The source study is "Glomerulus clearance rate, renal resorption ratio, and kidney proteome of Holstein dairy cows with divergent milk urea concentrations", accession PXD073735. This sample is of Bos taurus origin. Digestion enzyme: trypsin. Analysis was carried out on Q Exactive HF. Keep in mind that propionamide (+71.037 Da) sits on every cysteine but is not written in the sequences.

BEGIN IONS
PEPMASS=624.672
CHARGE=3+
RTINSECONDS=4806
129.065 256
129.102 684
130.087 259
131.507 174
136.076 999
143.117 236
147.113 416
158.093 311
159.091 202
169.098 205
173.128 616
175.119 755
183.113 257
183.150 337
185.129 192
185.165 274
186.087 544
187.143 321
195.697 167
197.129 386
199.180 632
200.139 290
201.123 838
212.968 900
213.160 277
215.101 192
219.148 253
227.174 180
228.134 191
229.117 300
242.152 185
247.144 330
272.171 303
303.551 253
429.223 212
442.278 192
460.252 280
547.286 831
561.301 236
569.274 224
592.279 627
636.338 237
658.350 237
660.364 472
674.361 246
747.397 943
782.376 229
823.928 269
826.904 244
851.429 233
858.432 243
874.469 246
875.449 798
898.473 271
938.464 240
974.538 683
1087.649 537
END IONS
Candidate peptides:
- NAGNPVVFVVQSLSSTPR (confidence 99%)
Elemental formula: C82H134N24O26; Calculated mass: 1870.9901 Da; Explained intensity: 32%; From protein: InaD-like protein (PATJ, A0A3Q1MW68); Organism: Bos taurus
Explained peaks: a2 = 158.09 | y1 = 175.12 | b2 = 186.09 | y2 = 272.17 | y8-H2O²⁺ = 429.22 | y4 = 460.25 | y5 = 547.29 | y6 = 660.36 | y7 = 747.40 | b8-NH3 = 782.38 | y8-NH3 = 858.43 | y8 = 875.45 | b9 = 898.47 | y9 = 974.54